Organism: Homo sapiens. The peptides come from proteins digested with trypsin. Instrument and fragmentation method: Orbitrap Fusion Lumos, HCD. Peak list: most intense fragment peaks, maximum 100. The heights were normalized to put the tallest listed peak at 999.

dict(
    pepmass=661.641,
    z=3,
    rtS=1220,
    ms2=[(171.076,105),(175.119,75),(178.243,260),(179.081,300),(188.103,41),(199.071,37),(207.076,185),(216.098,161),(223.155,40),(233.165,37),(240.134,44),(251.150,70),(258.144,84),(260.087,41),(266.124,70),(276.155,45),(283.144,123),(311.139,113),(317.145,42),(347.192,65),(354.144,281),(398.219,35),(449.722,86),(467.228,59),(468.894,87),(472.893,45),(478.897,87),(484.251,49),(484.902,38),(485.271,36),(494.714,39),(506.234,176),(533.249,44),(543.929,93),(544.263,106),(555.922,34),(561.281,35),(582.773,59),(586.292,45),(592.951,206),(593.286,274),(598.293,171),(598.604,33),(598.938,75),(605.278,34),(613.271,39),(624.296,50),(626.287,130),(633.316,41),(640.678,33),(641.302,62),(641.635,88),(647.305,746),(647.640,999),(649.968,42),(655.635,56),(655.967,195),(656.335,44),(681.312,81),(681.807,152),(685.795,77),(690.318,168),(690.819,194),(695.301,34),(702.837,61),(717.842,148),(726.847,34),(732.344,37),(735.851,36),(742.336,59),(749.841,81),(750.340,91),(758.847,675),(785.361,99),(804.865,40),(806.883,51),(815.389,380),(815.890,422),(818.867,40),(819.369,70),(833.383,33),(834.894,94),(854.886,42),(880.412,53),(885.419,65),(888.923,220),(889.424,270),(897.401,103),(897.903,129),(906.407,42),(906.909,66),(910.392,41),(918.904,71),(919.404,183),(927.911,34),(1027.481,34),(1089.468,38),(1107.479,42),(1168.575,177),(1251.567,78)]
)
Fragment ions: 276.155 = y2, 347.192 = y3, 484.251 = y4, 449.722 = y7++, 1027.481 = y8, 582.773 = y9++, 1251.567 = y10, 626.287 = y10++, 690.318 = y11++, 758.847 = y12++, 506.234 = y12+++, 815.389 = y13++, 543.929 = y13+++, 888.923 = y14++, 592.951 = y14+++, 207.076 = b1, 354.144 = b2, 467.228 = b3, 732.344 = b5, 750.340 = b11++, 818.867 = b12++, 918.904 = b14++, 258.144 = y2-H2O, 681.312 = y11-H2O++, 681.807 = y11-NH3++, 749.841 = y12-H2O++, 806.883 = y13-NH3++, 910.392 = b14-NH3++, 179.081 = a1, 655.635 = precursor-H2O+++, 655.967 = precursor-NH3+++, 398.219 = int. FLH, 544.263 = y13+++ M+1, 593.286 = y14+++ M+1, 690.819 = y11++ M+1, 815.890 = y13++ M+1, 819.369 = b12++ M+1, 889.424 = y14++ M+1
Top candidate: (+43.01)-YFLHQSHEEREHAEK
Match probability: 0.85
Modifications: carbamylation on the N-terminus | Calculated mass: 1981.9031 Da | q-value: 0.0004 | Source protein: Ferritin heavy chain (FTH1, P02794)